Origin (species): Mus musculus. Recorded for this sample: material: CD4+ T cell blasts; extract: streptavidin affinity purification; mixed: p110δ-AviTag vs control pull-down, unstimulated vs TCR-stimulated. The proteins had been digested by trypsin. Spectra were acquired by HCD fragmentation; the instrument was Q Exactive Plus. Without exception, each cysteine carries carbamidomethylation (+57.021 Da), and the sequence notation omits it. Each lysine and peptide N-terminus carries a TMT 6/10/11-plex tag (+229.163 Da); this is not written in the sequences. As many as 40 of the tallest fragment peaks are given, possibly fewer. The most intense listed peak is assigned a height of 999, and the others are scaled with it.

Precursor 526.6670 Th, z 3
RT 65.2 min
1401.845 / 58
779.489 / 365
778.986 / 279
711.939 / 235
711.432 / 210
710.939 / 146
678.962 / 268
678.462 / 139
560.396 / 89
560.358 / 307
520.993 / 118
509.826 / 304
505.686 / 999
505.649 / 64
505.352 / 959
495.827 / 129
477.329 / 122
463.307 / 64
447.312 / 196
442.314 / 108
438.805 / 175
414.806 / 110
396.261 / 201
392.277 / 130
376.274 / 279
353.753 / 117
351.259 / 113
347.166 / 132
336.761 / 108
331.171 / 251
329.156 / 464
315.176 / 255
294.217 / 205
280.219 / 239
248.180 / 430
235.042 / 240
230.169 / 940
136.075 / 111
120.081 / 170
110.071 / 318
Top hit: KFGLNPSK (0.98)
Error: -7.5 ppm
Cleavages seen: 5 of 7
Neutral mass: 1576.979 Da
Stretches of unproven order: F2-G3, L4-N5
Ions assigned: y1+ (376.274), y2+ (463.307), y3+ (560.358), b1++ (294.217), b3++ (396.261), b5++ (509.826), precursor-NH3+++ (520.993), imm(F) (120.081), intact tag (230.169)